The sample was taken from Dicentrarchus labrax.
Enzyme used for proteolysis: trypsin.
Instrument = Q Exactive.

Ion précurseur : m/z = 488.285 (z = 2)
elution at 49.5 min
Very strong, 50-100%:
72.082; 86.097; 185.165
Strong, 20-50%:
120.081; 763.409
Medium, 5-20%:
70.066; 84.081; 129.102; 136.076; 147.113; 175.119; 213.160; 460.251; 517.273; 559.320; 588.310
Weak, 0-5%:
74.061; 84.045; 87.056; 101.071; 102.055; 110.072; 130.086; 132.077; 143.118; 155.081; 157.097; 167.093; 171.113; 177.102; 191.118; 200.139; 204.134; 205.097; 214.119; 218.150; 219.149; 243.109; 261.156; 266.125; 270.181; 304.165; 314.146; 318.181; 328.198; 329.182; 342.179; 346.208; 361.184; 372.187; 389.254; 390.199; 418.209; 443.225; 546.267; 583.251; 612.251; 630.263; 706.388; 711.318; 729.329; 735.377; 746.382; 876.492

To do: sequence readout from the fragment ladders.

The 2+ precursor ion, m/z 488.285, has neutral mass 974.555 Da.

y series read C-terminus first; origin at water plus a proton (19.018):
y1 147.113: +128.095 = K
y2 218.150: +71.037 = A
y3 346.208: +128.058 = Q
y4 460.251: +114.043 = N
y5 559.320: +99.069 = V
y6 706.388: +147.068 = F
y7 763.409: +57.021 = G
y8 876.492: +113.083 = L/I
From the final y ion to the whole peptide (MH+): 99.07 = V

Stepping through the b ions from the N-terminus, beginning from a proton (1.007):
b2 213.160: +212.153 = maybe L/I + V; order not shown
b3 270.181: +57.021 = G

The match is VLGFVNQAK (calculated mass 974.555 Da). The masses do not tell L from I, so that choice is not read from the ladders.

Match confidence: firm, 99%
Fragment ions: V immonium at 72.082 | L/I immonium at 86.097 | a2 at 185.165 | F immonium at 120.081 | y7 at 763.409 | b2 at 213.160 | y4 at 460.251 | y1-H2O at 129.102 | y5 at 559.320 | K-NH3 immonium at 84.081 | y1 at 147.113 | internal-GF at 205.097 | internal-NQ at 243.109 | internal-GF-CO at 177.102 | y3-NH3 at 329.182 | y3 at 346.208 | b3 at 270.181 | y4-NH3 at 443.225 | y2 at 218.150 | internal-GFV at 304.165 | y1-NH3 at 130.086 | Q-NH3 immonium at 84.045 | y6 at 706.388 | internal-VN at 214.119 | Q immonium at 101.071 | N immonium at 87.056 | internal-NQA at 314.146 | internal-LG at 171.113 | internal-VNQ at 342.179 | y3-H2O at 328.198 | internal-LGF at 318.181 | y8 at 876.492 | internal-GFVN at 418.209 | internal-LG-CO at 143.118 | y2-H2O at 200.139 | y7-NH3 at 746.382